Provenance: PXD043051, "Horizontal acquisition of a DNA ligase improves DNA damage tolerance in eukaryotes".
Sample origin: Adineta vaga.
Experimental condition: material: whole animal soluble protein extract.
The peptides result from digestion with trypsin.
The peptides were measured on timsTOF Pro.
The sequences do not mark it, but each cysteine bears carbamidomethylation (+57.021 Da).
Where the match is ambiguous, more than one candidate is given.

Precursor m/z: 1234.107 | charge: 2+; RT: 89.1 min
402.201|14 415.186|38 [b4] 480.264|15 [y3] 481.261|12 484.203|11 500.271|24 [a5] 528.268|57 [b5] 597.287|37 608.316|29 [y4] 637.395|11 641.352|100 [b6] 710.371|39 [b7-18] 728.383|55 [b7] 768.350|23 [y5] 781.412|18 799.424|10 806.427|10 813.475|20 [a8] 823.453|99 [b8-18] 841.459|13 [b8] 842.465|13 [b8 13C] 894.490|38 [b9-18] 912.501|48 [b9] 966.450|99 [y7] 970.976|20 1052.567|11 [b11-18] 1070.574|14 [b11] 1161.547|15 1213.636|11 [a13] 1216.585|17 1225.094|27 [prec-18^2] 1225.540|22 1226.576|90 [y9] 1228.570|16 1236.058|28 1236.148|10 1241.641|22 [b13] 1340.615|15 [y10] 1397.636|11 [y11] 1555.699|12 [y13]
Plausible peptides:
1) GEDLILSIAGTGNPYPTCQWFK [almost certain]
Chemical formula: C112H167N27O34S; Share of listed intensity explained: 79%; Bond coverage: 13 of 21; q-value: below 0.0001; Order taken from the database: G1-L4, G10-T11, P14-Y15, P16-T17, W20-K22